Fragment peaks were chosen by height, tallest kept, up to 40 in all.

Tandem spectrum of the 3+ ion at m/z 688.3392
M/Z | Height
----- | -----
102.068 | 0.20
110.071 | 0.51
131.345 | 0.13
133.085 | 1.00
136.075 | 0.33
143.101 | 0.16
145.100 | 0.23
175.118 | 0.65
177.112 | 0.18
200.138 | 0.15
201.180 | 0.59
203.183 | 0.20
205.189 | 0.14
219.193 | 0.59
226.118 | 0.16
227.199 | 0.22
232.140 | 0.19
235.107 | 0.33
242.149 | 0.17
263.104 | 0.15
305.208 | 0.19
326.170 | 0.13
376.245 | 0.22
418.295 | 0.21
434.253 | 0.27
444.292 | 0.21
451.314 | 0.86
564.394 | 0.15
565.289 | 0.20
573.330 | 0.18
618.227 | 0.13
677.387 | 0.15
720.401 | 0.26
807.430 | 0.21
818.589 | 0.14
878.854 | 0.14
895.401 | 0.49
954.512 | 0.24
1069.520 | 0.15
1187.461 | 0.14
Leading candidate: [iTRAQ8plex]-EMTDGGVDFSFEVIGR
Posterior probability: 99%
Alternatives: none found
Modified residues: an iTRAQ 8-plex tag on the N-terminus
Chemical formula: C83[13C]7H139N22[15N]O30S
Error: -1.3 ppm
Bond coverage: 11 of 15
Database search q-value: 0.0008
Precursor neutral mass: 2061.996 Da
Annotated peaks: 175.118 y1 | 232.140 y2 | 434.253 b1 | 444.292 y4 | 565.289 b2 | 573.330 y5 | 720.401 y6 | 807.430 y7 | 895.401 b6 | 954.512 y8 | 1069.520 y9

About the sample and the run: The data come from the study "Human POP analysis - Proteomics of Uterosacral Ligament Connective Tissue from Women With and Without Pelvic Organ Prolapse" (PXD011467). The sample derives from Homo sapiens. Experimental condition: material: uterosacral ligament connective tissue. The proteins were cleaved with trypsin. MS instrument: Q Exactive.